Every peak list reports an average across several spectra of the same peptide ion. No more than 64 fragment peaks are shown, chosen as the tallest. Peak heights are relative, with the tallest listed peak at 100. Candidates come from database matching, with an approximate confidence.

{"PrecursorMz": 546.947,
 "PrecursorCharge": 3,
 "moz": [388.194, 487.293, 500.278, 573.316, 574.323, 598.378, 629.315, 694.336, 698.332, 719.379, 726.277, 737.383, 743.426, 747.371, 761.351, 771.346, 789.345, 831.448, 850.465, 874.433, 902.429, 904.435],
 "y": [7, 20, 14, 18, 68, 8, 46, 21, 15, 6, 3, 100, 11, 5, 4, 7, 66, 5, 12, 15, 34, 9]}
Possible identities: {"RTELEC[Carbamidomethyl]IYSALQR": 0.99}
Molecular formula: C69H115N21O23S; Bonds covered: 6 of 12; Stretches of unproven order: R1-L4, A10-R13
Fragment matches:
* 487.293 = y4
* 500.278 = b4
* 574.323 = y5
* 629.315 = b5
* 719.379 = y6-H2O
* 737.383 = y6
* 761.351 = a6
* 789.345 = b6
* 850.465 = y7
* 874.433 = a7
* 902.429 = b7

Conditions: Sampled organism(s): Zea mays. Fragmentation = CID.